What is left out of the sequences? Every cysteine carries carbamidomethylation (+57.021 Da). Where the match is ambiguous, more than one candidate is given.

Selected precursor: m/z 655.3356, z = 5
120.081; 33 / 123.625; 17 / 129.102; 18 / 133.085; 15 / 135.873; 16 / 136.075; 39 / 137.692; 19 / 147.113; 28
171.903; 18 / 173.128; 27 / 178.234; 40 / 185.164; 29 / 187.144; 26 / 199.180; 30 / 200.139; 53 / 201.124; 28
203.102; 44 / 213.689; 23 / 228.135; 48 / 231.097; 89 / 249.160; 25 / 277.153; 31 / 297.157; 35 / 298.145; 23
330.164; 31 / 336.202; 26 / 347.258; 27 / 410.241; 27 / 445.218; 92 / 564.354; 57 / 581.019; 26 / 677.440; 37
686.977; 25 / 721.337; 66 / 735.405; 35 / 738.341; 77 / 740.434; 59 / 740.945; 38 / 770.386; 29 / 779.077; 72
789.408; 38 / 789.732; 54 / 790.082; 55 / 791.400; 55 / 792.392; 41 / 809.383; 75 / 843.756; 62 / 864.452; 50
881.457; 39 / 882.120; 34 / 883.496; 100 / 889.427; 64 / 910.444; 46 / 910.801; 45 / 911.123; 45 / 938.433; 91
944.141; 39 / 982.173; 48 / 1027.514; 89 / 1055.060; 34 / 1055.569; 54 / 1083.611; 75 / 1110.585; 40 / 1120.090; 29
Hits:
- VHVSEEGAEPEAMLEVLGPKPALPAGTEDTAK, probable
Mods: none; Elemental formula: C142H230N36O50S; Bond coverage: 8 of 31; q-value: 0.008; Source protein: Gelsolin (GSN, Q3SX14); Location: 207-238; Species: Bos taurus; Neutral mass: 3271.642 Da; Stretches of unproven order: V1-V3, S4-G7, P10-E11, A12-L23, P24-A25, G26-A31
Assignments:
mz,ion
129.102,y1-H2O
147.113,y1
200.139,y2-H2O
201.124,y2-NH3
336.202,b3
445.218,y9(2+)
721.337,y7
738.341,b7
779.077,y23(3+)
809.383,b8
889.427,y9
938.433,b9
1055.060,y21(2+)
1055.569,y21(2+) iso1
1110.585,y22-H2O(2+)

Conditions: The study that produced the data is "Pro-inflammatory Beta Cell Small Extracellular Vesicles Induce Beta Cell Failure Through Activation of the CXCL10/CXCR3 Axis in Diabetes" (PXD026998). Derived from Mus musculus. Sample conditions: strain: MIN6; material: small extracellular vesicles from beta cells. Proteolytic enzyme: trypsin. Acquired on Orbitrap Fusion Lumos with HCD.